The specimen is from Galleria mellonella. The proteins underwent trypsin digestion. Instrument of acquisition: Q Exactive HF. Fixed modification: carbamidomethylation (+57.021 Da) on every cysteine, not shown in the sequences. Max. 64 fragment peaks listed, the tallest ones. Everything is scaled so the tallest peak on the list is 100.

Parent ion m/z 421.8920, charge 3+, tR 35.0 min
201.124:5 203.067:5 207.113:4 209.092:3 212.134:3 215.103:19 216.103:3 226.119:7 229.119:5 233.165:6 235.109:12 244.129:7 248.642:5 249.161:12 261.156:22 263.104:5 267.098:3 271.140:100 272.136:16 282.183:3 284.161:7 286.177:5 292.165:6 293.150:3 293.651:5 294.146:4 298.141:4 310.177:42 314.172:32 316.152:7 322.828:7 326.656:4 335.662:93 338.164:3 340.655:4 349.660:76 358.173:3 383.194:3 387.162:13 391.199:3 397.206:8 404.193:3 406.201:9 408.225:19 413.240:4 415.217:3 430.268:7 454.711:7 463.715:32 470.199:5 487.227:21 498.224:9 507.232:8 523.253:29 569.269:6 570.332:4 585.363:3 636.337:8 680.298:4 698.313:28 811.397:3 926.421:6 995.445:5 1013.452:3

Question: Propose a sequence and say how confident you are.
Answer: VDVVTNIDFNK
Confidence: firm, 99%

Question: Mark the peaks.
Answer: 215.103 is b_2; 244.129 is y_2-NH3; 261.156 is y_2; 286.177 is a_3; 314.172 is b_3; 391.199 is y_3-NH3; 408.225 is y_3; 413.240 is b_4; 523.253 is y_4; 636.337 is y_5

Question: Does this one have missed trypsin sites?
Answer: No missed sites.

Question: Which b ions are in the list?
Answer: b2, b3 and b4.

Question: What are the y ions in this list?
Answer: y2, y3, y4 and y5.

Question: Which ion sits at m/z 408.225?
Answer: m/z 408.225 represents y_3, namely the last 3 residues (FNK), charge 1+.